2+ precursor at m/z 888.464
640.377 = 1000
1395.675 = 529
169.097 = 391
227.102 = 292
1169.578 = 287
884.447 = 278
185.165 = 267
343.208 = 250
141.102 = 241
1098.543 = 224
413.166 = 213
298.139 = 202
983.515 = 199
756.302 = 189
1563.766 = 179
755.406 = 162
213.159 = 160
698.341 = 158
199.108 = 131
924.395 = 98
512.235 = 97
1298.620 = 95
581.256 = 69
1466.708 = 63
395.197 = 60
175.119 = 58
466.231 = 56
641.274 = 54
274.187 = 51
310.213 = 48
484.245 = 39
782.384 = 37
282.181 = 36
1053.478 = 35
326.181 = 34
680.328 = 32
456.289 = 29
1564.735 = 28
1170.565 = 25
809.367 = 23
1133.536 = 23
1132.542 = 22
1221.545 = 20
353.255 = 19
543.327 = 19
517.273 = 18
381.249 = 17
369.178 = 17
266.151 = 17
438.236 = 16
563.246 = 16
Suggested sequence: LVPAPEADVEDPSLPAR, almost certain, 99%
PTMs: none | Formula: C78H126N20O27 | Theoretical neutral mass: 1774.9101 Da | Matched intensity: 89% | Stretches of unproven order: L1-V2, P15-A16
Peak identities: 141.10 is internal PA-CO | 169.10 is internal PA | 175.12 is y1 | 185.17 is a2 | 199.11 is internal PE-CO | 213.16 is b2 | 227.10 is internal PE | 266.15 is internal PAP | 282.18 is internal LPA | 298.14 is internal APE | 310.21 is b3 | 326.18 is y3-NH3 | 343.21 is y3 | 353.26 is a4 | 369.18 is internal APEA | 381.25 is b4 | 413.17 is internal PEAD | 456.29 is y4 | 466.23 is internal PAPEA | 512.24 is internal PEADV | 543.33 is y5 | 581.26 is internal PAPEAD | 640.38 is y6 | 641.27 is internal PEADVE | 698.34 is y13++ | 755.41 is y7 | 782.38 is y15++ | 884.45 is y8 | 983.52 is y9 | 1098.54 is y10 | 1169.58 is y11 | 1298.62 is y12 | 1395.68 is y13 | 1466.71 is y14 | 1563.77 is y15

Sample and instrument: Species: Microbacterium sp. Recorded for this sample: strain: HG3. The protease here was trypsin. What were the spectra measured on? Q Exactive HF.